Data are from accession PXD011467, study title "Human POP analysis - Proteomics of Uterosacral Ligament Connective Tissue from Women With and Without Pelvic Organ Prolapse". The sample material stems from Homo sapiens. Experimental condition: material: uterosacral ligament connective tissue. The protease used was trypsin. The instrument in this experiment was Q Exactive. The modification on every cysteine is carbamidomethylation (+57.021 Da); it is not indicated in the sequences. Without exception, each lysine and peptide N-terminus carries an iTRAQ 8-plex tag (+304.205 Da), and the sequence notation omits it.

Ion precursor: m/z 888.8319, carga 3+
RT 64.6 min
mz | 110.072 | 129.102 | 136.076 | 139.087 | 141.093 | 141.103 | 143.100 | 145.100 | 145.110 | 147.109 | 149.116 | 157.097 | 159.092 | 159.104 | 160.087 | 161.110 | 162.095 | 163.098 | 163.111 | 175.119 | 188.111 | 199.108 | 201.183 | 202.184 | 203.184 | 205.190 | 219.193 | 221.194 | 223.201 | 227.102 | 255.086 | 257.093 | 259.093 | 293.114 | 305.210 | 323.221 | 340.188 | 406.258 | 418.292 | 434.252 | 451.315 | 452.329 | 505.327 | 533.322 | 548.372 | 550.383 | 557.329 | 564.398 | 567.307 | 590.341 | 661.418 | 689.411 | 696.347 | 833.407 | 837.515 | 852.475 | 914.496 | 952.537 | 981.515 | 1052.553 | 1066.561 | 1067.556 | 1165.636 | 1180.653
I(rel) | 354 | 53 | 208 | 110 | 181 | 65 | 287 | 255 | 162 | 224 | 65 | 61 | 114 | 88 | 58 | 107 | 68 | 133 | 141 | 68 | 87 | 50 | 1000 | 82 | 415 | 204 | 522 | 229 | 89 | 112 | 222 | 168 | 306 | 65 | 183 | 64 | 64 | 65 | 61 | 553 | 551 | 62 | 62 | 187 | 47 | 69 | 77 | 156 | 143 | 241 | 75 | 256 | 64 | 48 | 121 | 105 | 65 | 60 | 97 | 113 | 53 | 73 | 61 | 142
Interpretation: EVGVYEALKDDSWLK
Estimated probability: 99%
Chemical formula: C101[13C]21H194N27[15N]3O35
Calculated monoisotopic mass: 2663.4938 Da
Mass error: -7.5 ppm
Backbone bonds with an ion: 13 of 14
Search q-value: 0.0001
Protein match: Malate dehydrogenase, cytoplasmic (MDH1, P40925)
Taxon: Homo sapiens
Measured neutral mass: 2663.474 Da
Labelled peaks: y1 = 451.315; y2 = 564.398; y4 = 837.515; y5 = 952.537; y6 = 1067.556; b1 = 434.252; b2 = 533.322; b3 = 590.341; b4 = 689.411; b5 = 852.475; b6 = 981.515; b7 = 1052.553; b8 = 1165.636; b11(2+) = 914.496; a1 = 406.258; a2 = 505.327; a4 = 661.418; imm. Y = 136.076; imm. W = 159.092; tag ion = 305.210